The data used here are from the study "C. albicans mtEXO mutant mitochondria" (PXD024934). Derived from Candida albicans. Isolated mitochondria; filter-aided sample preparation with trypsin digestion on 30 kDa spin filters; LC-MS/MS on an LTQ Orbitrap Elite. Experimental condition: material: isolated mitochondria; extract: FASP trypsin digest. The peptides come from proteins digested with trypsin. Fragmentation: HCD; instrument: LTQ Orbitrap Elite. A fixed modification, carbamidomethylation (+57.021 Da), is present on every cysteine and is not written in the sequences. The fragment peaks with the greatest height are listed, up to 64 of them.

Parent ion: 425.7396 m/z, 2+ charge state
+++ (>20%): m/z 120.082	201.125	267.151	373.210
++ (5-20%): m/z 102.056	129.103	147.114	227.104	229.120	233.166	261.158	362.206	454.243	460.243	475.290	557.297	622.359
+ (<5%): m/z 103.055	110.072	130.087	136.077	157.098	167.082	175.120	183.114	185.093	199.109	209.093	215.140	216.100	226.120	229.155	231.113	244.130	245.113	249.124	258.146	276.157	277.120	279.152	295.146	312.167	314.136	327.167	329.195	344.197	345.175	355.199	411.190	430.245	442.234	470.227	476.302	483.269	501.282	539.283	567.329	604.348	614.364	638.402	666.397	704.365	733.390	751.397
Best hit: VEFLTNK, very high, 99%
Modifications: none; Calculated mass: 849.4596 Da; From protein: ATP-dependent RNA helicase eIF4A (TIF1, P87206); Protein positions: 275-281; Protein's organism: Candida albicans; Observed mass: 849.465 Da
Identified fragments:
- E immonium, 102.056
- F immonium, 120.082
- y1-H2O, 129.103
- y1-NH3, 130.087
- y1, 147.114
- a2, 201.125
- int. LT, 215.140
- int. TN, 216.100
- b2, 229.120
- y2-NH3, 244.130
- int. EF-CO, 249.124
- y2, 261.158
- int. EF, 277.120
- y3-H2O, 344.197
- y3-NH3, 345.175
- y3, 362.206
- y4, 475.290
- y5-H2O, 604.348
- y5, 622.359
- b6, 704.365
- y6-H2O, 733.390
- y6, 751.397